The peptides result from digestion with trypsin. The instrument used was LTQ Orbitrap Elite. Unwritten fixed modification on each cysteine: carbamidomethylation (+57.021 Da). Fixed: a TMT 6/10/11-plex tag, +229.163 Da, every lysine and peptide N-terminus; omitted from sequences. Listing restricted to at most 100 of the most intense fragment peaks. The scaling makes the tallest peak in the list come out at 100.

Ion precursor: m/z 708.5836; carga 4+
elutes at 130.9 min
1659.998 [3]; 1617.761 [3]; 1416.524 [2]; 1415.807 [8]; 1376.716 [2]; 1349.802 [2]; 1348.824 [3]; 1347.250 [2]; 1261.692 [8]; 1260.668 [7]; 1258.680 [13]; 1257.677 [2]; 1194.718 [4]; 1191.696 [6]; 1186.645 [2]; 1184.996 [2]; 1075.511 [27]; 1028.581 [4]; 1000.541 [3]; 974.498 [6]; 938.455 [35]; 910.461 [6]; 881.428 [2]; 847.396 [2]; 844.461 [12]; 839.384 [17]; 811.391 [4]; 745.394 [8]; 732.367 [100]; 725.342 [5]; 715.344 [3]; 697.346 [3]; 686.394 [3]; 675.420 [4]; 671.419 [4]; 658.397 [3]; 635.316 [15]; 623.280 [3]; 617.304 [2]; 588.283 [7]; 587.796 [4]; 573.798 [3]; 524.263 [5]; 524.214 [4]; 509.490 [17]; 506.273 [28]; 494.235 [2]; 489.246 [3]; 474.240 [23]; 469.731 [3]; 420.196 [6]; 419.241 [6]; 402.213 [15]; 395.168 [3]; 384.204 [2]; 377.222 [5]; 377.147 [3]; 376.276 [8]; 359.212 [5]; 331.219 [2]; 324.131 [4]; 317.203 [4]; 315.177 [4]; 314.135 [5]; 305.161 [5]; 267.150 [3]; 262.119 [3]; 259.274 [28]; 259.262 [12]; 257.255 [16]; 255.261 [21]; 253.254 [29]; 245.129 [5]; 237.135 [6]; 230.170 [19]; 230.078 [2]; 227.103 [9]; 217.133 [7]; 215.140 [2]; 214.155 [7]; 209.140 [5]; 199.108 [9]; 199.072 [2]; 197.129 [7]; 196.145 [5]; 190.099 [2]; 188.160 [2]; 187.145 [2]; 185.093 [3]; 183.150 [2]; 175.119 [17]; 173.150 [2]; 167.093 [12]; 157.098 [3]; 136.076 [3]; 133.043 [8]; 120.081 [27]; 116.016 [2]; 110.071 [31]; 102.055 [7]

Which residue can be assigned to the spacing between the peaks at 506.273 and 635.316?
Gap: 129.043 | Match: glutamate (E) | Residue mass: 129.043

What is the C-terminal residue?
That is arginine (R).

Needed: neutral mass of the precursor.
Subtract 1.00728 from the m/z and multiply the result by 4: 2830.305 Da.

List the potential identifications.
EN(+0.98)GGHNVHVFFNDCEIPESPFR (prob. 99%)

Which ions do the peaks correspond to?
732.367 y6; 938.455 b7; 110.071 imm H; 506.273 y4; 120.081 imm F; 1075.511 b8; 474.240 b2; 230.170 tag ion; 839.384 b6; 175.119 y1; 402.213 y3-NH3; 635.316 y5; 199.108 int PE-CO; 227.103 int PE; 133.043 imm C(cam); 102.055 imm E; 588.283 b4; 910.461 a7; 974.498 y8; 419.241 y3; 237.135 int VH; 420.196 b6++; 305.161 y2-NH3; 725.342 b5; 245.129 y4-NH3++; 209.140 int VH-CO; 359.212 b1; 314.135 int PES; 587.796 b9++; 811.391 a6; 524.214 int FFND; 489.246 y4-NH3; 469.731 b7++; 185.093 int SP; 715.344 y6-NH3; 157.098 int SP-CO; 377.147 int FND; 697.346 a5; 262.119 int FN; 384.204 int HVF; 230.078 int ND; 331.219 a1; 617.304 y5-H2O